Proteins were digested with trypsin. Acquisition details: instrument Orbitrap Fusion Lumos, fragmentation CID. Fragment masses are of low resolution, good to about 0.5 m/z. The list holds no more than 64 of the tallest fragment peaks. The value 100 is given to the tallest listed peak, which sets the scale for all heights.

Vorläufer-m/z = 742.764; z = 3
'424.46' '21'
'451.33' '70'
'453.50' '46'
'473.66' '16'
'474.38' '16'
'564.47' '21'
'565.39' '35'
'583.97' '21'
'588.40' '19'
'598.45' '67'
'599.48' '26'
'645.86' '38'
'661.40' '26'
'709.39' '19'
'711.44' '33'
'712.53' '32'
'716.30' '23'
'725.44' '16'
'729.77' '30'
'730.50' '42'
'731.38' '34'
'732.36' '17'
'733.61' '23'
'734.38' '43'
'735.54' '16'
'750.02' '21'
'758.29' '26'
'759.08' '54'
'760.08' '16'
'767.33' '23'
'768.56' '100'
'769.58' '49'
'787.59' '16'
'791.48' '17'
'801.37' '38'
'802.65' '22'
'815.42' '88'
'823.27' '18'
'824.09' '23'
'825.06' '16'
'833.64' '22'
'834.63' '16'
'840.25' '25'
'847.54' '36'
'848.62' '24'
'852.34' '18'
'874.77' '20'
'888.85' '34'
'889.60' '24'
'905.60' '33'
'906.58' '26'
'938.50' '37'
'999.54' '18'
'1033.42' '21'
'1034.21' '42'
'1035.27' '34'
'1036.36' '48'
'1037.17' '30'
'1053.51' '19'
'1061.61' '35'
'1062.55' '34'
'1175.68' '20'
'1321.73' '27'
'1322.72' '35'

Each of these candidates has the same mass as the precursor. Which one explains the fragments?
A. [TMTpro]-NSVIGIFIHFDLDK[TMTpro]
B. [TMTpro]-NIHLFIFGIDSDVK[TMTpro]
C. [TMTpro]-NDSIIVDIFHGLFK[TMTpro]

[TMTpro]-NDSIIVDIFHGLFK[TMTpro], listed as C.

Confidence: firm
Interpreted peaks: 451.33 -> y1+ | 598.45 -> y2+ | 711.44 -> y3+ | 768.56 -> y4+ | 905.60 -> y5+ | 453.50 -> y5++ | 565.39 -> y12+++ | 734.38 -> b4+ | 847.54 -> b5+ | 424.46 -> b5++ | 1061.61 -> b7+ | 1321.73 -> b9+ | 661.40 -> b9++ | 815.42 -> b12++ | 888.85 -> b13++ | 599.48 -> y2+ M+1 | 735.54 -> b4+ M+1 | 769.58 -> y4+ M+1 | 848.62 -> b5+ M+1